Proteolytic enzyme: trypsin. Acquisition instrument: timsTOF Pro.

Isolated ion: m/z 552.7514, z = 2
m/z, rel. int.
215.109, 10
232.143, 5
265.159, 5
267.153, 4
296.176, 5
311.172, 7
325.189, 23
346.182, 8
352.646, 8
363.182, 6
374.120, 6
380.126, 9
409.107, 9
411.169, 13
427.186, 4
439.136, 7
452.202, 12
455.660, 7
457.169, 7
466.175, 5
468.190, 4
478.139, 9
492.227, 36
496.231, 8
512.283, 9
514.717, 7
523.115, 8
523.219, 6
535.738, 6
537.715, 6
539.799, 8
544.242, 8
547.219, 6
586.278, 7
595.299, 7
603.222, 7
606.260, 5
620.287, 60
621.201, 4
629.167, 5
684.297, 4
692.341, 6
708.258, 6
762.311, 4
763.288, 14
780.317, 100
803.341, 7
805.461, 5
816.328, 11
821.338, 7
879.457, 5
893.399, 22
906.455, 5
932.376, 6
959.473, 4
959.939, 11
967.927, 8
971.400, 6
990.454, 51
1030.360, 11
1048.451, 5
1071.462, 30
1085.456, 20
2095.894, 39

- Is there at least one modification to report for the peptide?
  Yes, this peptide carries carbamidomethylation on C4.

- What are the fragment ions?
  y2+ = 232.143; b3+ = 325.189; y3+ = 363.182; b4-NH3+ = 468.190; y4+ = 492.227; parent-NH3++ = 544.242; y5+ = 620.287; y6-H2O+ = 762.311; y6-NH3+ = 763.288; y6+ = 780.317; y7+ = 893.399; y8+ = 990.454

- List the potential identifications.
  NPIC(cam)QEMGR
Match confidence: 0.99

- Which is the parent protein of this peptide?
  Nitrite reductase (BKM63_08510, A0A1J7CN13), residues 159 to 167 (shared; other genes: 1).

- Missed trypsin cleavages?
  It has none.

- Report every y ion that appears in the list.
  y2, y3, y4, y5, y6, y7 and y8.